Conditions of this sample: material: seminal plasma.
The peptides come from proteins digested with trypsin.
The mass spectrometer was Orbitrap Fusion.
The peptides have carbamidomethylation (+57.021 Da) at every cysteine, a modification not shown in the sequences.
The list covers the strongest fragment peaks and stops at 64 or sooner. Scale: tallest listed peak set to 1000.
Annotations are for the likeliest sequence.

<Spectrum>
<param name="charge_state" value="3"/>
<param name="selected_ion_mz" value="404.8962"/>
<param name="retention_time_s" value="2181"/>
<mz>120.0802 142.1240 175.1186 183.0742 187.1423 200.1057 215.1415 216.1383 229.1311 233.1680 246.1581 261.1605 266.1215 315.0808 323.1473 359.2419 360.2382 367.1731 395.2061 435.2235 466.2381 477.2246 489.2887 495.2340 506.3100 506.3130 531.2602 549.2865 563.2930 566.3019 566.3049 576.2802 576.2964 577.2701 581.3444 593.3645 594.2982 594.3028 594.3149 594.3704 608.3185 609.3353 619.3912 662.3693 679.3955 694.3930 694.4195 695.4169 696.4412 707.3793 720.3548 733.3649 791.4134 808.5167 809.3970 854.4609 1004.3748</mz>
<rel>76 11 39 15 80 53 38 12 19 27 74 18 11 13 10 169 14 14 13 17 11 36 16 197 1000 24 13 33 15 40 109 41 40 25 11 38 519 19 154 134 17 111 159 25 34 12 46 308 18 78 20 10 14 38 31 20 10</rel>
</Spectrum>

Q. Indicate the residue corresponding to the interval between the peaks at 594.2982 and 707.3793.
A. The spacing of 113.0811 matches leucine or isoleucine (L/I), whose residue mass is 113.0841.

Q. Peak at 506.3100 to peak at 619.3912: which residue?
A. The distance between the peaks is 113.0812, which fits the residue mass of leucine or isoleucine (L/I), 113.0841.

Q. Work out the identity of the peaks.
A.
- 120.0802: immonium F
- 175.1186: y1
- 229.1311: y2-17
- 246.1581: y2
- 261.1605: internal-IF
- 266.1215: b3
- 359.2419: y3
- 367.1731: b4
- 466.2381: internal-HTQV
- 477.2246: b5-18
- 489.2887: y4-17
- 495.2340: b5
- 506.3100: y4
- 566.3049: a6
- 576.2964: b6-18
- 577.2701: b6-17
- 594.2982: b6
- 619.3912: y5
- 707.3793: b7
- 854.4609: b8

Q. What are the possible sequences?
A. GAHTQVIFLAR (high)

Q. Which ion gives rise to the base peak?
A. m/z 506.3100 is labelled y4, which refers to the last 4 residues (FLAR), charge 1+.

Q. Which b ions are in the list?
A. b3, b4, b5, b6, b7 and b8.

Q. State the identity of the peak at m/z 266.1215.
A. The peak at m/z 266.1215 is the ion b3, which here means the first 3 residues (GAH), charge 1+.